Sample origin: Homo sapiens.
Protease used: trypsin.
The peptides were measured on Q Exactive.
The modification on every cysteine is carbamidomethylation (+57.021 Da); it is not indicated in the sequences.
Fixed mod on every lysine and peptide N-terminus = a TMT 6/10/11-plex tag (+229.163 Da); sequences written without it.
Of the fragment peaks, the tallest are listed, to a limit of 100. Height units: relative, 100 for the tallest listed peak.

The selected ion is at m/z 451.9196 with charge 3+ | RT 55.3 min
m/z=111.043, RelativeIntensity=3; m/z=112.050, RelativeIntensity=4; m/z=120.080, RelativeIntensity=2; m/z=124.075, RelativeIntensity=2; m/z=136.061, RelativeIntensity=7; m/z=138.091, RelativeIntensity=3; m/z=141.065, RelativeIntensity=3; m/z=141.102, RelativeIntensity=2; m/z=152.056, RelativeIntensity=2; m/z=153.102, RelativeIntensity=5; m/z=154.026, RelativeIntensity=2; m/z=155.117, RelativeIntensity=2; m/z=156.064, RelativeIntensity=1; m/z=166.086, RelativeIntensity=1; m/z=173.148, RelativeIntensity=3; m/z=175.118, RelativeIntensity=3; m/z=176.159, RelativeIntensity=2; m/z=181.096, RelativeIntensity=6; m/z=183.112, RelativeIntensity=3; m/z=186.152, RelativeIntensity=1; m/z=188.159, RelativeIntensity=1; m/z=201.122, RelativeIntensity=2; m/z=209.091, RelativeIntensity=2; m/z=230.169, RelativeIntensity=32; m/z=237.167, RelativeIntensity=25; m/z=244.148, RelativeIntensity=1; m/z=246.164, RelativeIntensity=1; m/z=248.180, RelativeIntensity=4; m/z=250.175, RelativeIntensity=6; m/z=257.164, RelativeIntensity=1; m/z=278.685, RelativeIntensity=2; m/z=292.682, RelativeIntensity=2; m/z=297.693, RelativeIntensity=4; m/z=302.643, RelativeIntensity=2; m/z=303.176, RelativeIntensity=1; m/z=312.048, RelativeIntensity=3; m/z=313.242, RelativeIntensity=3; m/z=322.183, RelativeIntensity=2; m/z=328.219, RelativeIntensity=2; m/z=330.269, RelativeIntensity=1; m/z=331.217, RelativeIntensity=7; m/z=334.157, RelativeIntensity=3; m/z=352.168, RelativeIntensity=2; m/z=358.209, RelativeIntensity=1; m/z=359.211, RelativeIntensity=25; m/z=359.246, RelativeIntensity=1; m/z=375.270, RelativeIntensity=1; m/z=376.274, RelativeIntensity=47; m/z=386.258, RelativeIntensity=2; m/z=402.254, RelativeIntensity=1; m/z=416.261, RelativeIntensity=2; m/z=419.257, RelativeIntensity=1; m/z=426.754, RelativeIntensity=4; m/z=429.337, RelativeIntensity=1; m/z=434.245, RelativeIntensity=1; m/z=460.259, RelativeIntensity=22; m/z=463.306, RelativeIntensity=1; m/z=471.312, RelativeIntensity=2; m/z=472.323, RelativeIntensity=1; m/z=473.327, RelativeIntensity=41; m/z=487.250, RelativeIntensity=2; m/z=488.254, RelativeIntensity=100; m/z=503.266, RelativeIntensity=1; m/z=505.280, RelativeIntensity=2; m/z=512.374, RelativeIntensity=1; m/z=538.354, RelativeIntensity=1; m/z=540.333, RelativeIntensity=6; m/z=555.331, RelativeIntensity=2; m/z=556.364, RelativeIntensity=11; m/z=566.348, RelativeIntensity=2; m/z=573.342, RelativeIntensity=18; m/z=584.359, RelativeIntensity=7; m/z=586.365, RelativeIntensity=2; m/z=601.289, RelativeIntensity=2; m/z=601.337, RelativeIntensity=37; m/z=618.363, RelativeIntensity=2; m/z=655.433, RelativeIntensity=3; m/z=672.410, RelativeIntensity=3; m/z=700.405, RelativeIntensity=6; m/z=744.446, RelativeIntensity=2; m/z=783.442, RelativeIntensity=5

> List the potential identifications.
EEIVT[+79.9663]PK 99%

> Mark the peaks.
376.27	y1
473.33	y2
237.17	y2++
359.21	b1
488.25	b2
601.34	b3
700.41	b4
359.25	y1-NH3
556.36	y3-H3PO4
278.69	y3-H3PO4++
655.43	y4-H3PO4
328.22	y4-H3PO4++
783.44	b5-H3PO4
331.22	a1
460.26	a2
573.34	a3
672.41	a4
419.26	precursor-H3PO4+++
230.17	tag ion

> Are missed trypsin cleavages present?
No, none.

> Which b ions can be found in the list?
b1, b2, b3 and b4.

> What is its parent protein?
Cyclin-dependent kinase 12 (CDK12, Q9NYV4), residues 510 to 516.